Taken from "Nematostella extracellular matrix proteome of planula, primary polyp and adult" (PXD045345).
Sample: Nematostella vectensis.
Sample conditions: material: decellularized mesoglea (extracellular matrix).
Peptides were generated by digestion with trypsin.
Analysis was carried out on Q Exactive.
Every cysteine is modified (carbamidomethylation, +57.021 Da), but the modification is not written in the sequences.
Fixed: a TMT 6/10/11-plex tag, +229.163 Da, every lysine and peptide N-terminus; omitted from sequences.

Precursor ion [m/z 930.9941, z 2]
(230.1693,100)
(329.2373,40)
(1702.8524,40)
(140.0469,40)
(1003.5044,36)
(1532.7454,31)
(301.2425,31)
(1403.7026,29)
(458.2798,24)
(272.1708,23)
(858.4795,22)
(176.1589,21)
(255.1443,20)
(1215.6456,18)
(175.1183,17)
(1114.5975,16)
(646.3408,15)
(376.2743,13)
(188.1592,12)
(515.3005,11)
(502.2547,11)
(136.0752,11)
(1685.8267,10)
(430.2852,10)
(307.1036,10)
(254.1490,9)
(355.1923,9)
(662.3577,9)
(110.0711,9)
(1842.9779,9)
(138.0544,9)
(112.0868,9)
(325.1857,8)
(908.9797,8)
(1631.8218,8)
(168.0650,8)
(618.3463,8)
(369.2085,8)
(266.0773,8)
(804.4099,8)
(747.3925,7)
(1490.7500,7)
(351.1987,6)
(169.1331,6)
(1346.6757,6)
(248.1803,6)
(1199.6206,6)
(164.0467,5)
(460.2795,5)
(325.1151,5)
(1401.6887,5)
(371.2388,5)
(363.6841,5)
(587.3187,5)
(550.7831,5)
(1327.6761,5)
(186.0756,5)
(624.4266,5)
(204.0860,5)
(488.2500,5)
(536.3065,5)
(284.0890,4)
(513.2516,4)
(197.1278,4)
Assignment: VQ[Deamidated]GMTGQAPVGAYVPR - secure
Chemical formula: C79[13C]4H134N21[15N]O24S
Monoisotopic mass: 1859.9767 Da
Mass error: -1.6 ppm
Matched intensity: 65%
Source protein: Thyroglobulin type-1 domain-containing protein (NEMVEDRAFT_v1g107430, A7S7C1)
Organism: Nematostella vectensis
Measured neutral mass: 1859.974 Da
Marked peaks: 230.1693 is cleaved tag; 329.2373 is b(1); 1003.5044 is b(8); 1532.7454 is y(15); 301.2425 is a(1); 1403.7026 is y(14); 458.2798 is b(2); 272.1708 is y(2); 858.4795 is y(8); 255.1443 is y(2)-NH3; 1215.6456 is y(12); 175.1183 is y(1); 1114.5975 is y(11); 646.3408 is b(4); 515.3005 is b(3); 136.0752 is Imm-Y; 430.2852 is a(2); 254.1490 is internal PVG; 662.3577 is y(6); 112.0868 is Imm-R-NH3; 325.1857 is internal APVG; 618.3463 is a(4); 804.4099 is b(6); 747.3925 is b(5); 1490.7500 is b(13); 169.1331 is internal PV-CO; 1346.6757 is y(13); 1199.6206 is b(10); 371.2388 is y(3); 587.3187 is internal PVGAYV; 1327.6761 is b(12); 488.2500 is internal PVGAY; 197.1278 is internal PV